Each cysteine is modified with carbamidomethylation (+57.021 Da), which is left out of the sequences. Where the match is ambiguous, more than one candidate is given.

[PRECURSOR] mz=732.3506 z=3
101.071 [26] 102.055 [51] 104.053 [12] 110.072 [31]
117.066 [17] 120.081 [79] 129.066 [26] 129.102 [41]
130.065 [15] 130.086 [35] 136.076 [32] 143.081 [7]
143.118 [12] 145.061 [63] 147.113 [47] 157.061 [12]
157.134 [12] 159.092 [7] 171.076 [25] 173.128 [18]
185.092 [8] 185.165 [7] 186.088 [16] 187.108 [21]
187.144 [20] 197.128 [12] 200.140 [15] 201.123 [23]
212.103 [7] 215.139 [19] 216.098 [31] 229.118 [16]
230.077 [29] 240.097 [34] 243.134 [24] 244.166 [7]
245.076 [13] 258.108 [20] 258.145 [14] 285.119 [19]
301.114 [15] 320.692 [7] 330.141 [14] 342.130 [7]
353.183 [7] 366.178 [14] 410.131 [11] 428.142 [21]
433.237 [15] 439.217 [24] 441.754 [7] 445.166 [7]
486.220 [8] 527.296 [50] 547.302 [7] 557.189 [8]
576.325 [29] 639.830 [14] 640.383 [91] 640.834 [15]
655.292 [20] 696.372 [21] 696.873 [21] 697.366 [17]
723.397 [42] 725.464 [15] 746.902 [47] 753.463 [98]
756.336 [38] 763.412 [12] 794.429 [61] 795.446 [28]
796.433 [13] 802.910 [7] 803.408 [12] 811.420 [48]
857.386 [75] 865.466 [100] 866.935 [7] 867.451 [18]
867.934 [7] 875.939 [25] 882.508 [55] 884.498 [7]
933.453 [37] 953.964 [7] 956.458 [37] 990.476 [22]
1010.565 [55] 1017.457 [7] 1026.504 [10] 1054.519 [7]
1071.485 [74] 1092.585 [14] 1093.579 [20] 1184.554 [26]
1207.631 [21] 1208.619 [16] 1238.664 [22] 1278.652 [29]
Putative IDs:
#1 SGANDEETLADNIAAFSRWK, high
Elemental formula: C94H143N27O34 | Precursor mass error: +0.4 ppm | Intensity explained: 41% | Source protein: 2-Hydroxyacid oxidase 1 (HAO1, Q9UJM8) | Protein's organism: Homo sapiens
Ion assignments:
147.113  y1
576.325  y4
723.397  y5
794.429  y6
865.466  y7
433.237  y7 2+
1092.585  y9
1207.631  y10
1278.652  y11
639.830  y11 2+
696.372  y12 2+
746.902  y13 2+
811.420  y14 2+
875.939  y15 2+
933.453  y16 2+
990.476  y17 2+
145.061  b2
216.098  b3
330.141  b4
445.166  b5
129.102  y1-H2O
130.086  y1-NH3
802.910  y14-NH3 2+
866.935  y15-H2O 2+
428.142  b5-NH3
557.189  b6-NH3
117.066  a2
301.114  int. AND
102.055  Imm-E
120.081  Imm-F
159.092  Imm-W
696.873  y12 2+ isotope
803.408  y14-NH3 2+ isotope

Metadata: Sample origin: Homo sapiens. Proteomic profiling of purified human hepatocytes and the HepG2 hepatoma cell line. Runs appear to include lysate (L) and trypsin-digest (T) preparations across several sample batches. The sample: method: Q Exactive, LC-MS/MS. Digest: trypsin. Precursor fragmentation: HCD.